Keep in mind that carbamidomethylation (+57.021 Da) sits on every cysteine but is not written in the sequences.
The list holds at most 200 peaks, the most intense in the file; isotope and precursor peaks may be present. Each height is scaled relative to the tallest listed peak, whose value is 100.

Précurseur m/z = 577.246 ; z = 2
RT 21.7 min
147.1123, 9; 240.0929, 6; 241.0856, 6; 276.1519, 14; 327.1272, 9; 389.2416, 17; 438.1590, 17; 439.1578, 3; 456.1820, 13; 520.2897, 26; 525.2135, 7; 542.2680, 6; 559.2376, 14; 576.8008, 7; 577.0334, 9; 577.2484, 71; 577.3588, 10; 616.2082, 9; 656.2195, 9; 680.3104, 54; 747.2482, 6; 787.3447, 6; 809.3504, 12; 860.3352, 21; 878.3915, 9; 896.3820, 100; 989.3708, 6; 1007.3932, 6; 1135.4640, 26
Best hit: EQSECMLEK, probability 0.99
Modified residues: only the fixed ones
Molecular formula: C45H76N12O19S2
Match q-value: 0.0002
Source protein: Heat shock 70 kDa protein 12B (Hspa12b, Q9CZJ2)
Position in protein: 190-198
Measured neutral mass: 1152.477 Da
Residues whose order the peaks leave open: E1-Q2
Labelled peaks: 147.1123 [y1] | 240.0929 [b2-H2O] | 241.0856 [b2-NH3] | 276.1519 [y2] | 327.1272 [b3-H2O] | 389.2416 [y3] | 520.2897 [y4] | 577.2484 [precursor++] | 616.2082 [b5-H2O] | 680.3104 [y5] | 747.2482 [b6-H2O] | 809.3504 [y6] | 860.3352 [b7-H2O] | 878.3915 [y7-H2O] | 896.3820 [y7] | 989.3708 [b8-H2O] | 1007.3932 [b8]

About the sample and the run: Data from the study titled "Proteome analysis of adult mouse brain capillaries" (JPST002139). The sample material stems from Mus musculus. The sample: time: adult. Digestion protease: trypsin. The mass spectrometer used for acquisition was TripleTOF 5600.